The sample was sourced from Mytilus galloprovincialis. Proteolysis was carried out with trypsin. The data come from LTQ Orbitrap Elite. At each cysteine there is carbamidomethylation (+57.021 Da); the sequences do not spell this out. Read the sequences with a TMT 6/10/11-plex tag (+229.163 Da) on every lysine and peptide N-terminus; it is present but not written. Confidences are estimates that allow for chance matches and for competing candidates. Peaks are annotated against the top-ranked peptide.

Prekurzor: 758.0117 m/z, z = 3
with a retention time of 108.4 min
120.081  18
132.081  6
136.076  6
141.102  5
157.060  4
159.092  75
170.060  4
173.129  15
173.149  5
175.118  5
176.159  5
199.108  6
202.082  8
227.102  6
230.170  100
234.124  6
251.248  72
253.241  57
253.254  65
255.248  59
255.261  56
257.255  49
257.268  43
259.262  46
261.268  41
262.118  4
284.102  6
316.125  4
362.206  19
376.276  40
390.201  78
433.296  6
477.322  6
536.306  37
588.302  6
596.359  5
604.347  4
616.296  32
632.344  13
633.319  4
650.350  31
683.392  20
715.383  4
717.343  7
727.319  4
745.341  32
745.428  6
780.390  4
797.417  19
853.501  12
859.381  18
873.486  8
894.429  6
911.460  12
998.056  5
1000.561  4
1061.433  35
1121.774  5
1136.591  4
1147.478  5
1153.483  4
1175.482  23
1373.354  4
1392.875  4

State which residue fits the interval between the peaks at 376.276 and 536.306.
Peak-to-peak difference 160.030; matches cysteine (C) with carbamidomethylation, residue mass 160.031.

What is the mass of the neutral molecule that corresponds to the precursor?
From (m/z − 1.00728) × 3 we get 2271.013 Da.

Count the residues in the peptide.
Peptide length = 14 residues.

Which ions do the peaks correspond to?
- y1 +K, 376.276
- y2 +C, 536.306
- y3 +N, 650.350
- y4 +F, 797.417
- y5 +N, 911.460
- b1 +C, 390.201
- b3 +PE, 616.296
- b4 +E, 745.341
- b5 +N, 859.381
- b7 +SD, 1061.433
- b8 +N, 1175.482
- y3-NH3, 633.319
- y4-NH3, 780.390
- y5-NH3, 894.429
- a1, 362.206
- a3, 588.302
- a4, 717.343
- imm. F, 120.081
- imm. W, 159.092
- whole tag, 230.170

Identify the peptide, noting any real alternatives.
CPEENSDNWNFNCK (secure, 99%)